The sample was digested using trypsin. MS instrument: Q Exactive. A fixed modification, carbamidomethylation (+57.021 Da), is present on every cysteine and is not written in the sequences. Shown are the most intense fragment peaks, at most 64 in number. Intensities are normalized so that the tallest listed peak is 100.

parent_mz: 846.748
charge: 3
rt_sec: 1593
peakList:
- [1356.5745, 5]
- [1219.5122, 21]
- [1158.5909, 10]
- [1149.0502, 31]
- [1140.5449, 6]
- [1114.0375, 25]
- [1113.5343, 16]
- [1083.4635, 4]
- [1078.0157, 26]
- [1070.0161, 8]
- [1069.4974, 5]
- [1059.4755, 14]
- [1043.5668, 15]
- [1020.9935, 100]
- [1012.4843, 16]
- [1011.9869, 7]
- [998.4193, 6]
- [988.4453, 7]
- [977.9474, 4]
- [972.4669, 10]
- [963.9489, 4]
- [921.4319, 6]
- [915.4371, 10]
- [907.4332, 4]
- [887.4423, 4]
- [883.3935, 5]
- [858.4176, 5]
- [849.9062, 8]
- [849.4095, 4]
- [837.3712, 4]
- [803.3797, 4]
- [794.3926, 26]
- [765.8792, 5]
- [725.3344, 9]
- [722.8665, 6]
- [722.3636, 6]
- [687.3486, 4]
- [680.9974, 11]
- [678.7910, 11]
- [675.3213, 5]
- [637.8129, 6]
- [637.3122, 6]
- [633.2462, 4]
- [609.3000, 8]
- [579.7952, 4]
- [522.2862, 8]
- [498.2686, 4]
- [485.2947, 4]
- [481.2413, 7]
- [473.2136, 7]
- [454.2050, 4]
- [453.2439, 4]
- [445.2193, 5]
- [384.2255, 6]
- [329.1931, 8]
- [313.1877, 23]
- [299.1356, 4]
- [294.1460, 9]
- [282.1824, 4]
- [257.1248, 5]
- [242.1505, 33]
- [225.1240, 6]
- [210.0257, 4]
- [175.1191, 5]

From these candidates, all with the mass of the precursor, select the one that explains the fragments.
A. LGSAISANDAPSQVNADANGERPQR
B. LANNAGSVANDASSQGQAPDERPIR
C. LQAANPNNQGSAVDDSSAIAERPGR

C: LQAANPNNQGSAVDDSSAIAERPGR. The matched b and y ions number 3 for A, 1 for B and 22 for C.

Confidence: almost certain
Assigned peaks: y1 at 175.12, b2-NH3 at 225.12, b2 at 242.15, AAN internal at 257.12, b3 at 313.19, y3 at 329.19, b4 at 384.23, PNNQ internal at 454.21, b5-NH3 at 481.24, y4 at 485.29, b5 at 498.27, y10++ at 522.29, y11++ at 579.80, y12++ at 637.31, y12++ iso1 at 637.81, y14++ at 722.36, y14++ iso1 at 722.87, y15++ at 765.88, y16++ at 794.39, y17-H2O++ at 849.41, y17-NH3++ at 849.91, y17++ at 858.42, y18++ at 915.44, y19-NH3++ at 963.95, y19++ at 972.47, y20-H2O++ at 1011.99, y20-NH3++ at 1012.48, y20++ at 1020.99, y10 at 1043.57, y21-NH3++ at 1069.50, y21++ at 1078.02, y22++ at 1113.53, y22++ iso1 at 1114.04, y23-NH3++ at 1140.54, y23++ at 1149.05, y11 at 1158.59